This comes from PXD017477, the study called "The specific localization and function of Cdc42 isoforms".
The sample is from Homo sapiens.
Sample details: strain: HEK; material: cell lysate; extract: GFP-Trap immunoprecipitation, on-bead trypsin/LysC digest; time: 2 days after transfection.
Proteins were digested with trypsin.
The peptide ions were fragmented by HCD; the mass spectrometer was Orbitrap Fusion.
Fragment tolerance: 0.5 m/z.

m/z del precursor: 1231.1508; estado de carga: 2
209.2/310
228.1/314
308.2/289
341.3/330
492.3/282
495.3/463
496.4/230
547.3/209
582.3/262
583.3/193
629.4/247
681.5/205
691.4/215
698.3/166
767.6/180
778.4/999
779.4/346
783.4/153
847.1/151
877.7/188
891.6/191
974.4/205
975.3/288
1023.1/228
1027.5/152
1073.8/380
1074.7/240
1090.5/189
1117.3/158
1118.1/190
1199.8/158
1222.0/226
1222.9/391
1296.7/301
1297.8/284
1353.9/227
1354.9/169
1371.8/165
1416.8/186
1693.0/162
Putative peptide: AHVLAHSESINVIAQSLSTENIK
ID confidence: 0.90
Could also be: NLSPTPASPNQGPPPQVPVSPGPPK isolated at M+1, 0.05
Mods: none
Monoisotopic mass: 2460.2973 Da
Explained intensity: 29%
From protein: Disheveled-associated activator of morphogenesis 1 (DAAM1, Q9Y4D1)
Observed mass: 2460.287 Da
Residues the ladder does not order: A1-H2, L4-A5, S7-I10, N11-I13, A14-Q15, S16-L17, S18-K23
Peak identities, assuming the first:
691.4 y6
891.6 y8
1090.5 y10
1416.8 y13
209.2 b2
308.2 b3
492.3 b5
629.4 b6
1371.8 b13
698.3 b7-H2O
1027.5 b10-H2O
1353.9 b13-H2O
1222.0 precursor-H2O++
1354.9 b13-H2O isotope